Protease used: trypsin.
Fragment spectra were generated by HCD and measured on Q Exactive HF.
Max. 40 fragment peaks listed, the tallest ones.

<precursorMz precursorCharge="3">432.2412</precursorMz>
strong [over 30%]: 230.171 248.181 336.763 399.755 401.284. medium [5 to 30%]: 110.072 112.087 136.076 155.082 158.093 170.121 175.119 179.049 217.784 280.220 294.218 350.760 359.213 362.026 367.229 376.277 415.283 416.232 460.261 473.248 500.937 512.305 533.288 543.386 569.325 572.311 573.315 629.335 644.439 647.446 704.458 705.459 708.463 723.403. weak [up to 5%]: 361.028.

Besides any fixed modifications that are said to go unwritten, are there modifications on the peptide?
Modified: yes (a TMT 6/10/11-plex tag on the N-terminus).

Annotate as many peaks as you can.
112.087 = imm. R-17, 158.093 = y1-17, 175.119 = y1, 230.171 = whole tag, 416.232 = y4, 473.248 = y5, 512.305 = b4, 569.325 = b5, 572.311 = y6, 629.335 = y7, 723.403 = b7

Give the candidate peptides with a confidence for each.
(+229.16)-GPGAGPGVGGPSR
Match probability: 99%

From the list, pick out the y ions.
y1, y4, y5, y6 and y7.